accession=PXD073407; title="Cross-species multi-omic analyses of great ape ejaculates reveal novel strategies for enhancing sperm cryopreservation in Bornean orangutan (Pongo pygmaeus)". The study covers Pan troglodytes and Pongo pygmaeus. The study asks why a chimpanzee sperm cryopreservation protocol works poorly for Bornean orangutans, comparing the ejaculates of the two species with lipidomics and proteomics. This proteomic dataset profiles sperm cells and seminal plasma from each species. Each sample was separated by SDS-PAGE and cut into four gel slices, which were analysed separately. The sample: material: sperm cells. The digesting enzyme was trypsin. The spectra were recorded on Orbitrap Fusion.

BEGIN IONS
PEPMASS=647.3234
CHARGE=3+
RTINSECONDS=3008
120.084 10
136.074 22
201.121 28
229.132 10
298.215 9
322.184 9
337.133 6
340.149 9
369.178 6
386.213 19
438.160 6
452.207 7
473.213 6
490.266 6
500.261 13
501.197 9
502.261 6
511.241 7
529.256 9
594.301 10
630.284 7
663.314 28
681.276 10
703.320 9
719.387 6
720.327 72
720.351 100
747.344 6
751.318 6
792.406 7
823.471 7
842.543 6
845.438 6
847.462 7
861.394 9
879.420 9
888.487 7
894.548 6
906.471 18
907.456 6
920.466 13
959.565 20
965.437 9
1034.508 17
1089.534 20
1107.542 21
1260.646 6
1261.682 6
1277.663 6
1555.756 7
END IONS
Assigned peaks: 386.21 is y(3), 500.26 is y(4), 663.31 is y(5), 720.35 is y(6), 920.47 is y(8), 1034.51 is y(9), 1260.65 is y(11), 906.47 is b(8), 1107.54 is b(10), 1277.66 is b(12), 703.32 is y(6)-NH3, 1089.53 is b(10)-H2O, 201.12 is a(2), 136.07 is imm. Y
Best hit: DLDQAHLLNSLGYNPNR
Estimated confidence: 99%
Competing matches: nothing close
Modifications: none
Molecular formula: C83H130N26O28
Calculated mass: 1938.9548 Da
Mass error: -3.3 ppm
Share of listed intensity explained: 48%
Bond coverage: 8 of 16
Neutral mass: 1938.948 Da
Residues whose order the peaks leave open: D1-H6, P15-R17